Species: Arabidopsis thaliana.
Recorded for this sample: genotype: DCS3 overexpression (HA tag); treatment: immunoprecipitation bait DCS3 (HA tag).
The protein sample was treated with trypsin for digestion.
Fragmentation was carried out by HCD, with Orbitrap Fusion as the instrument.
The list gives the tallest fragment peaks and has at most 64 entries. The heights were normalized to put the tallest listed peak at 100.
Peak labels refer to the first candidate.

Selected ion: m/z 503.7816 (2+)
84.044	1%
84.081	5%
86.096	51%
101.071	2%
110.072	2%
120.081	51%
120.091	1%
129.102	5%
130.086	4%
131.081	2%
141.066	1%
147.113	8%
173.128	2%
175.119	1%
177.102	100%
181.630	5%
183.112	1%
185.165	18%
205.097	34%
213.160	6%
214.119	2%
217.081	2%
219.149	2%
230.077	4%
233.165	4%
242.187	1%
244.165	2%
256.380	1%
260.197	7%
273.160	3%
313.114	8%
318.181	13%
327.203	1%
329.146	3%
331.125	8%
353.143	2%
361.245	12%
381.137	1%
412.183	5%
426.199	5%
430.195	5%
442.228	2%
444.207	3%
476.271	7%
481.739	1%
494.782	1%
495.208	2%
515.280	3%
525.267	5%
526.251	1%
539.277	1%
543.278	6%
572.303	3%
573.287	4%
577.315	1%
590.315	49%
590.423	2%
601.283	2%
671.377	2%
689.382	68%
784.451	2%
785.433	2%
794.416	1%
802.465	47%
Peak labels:
y(1)	147.113
y(2)	260.197
y(3)	361.245
y(4)	476.271
y(5)	590.315
y(6)	689.382
y(7)	802.465
b(2)	205.097
b(3)	318.181
y(1)-H2O	129.102
y(1)-NH3	130.086
y(2)-H2O	242.187
y(5)-H2O	572.303
y(5)-NH3	573.287
y(6)-H2O	671.377
y(7)-H2O	784.451
y(7)-NH3	785.433
a(2)	177.102
prec-H2O^2	494.782
internal-LV-CO	185.165
internal-LV	213.160
internal-VN	214.119
internal-DT	217.081
internal-ND	230.077
internal-NDT-H2O	313.114
internal-LVN	327.203
internal-VND	329.146
internal-NDT	331.125
internal-VNDT	430.195
internal-LVND	442.228
internal-NDTL	444.207
imm(K-NH3)	84.081
imm(L/I)	86.096
imm(F)	120.081
Top hit: GFLVNDTLK
Probability correct: 99%
Other candidates: none close
Error: -0.8 ppm
Backbone bonds with an ion: 7 of 8
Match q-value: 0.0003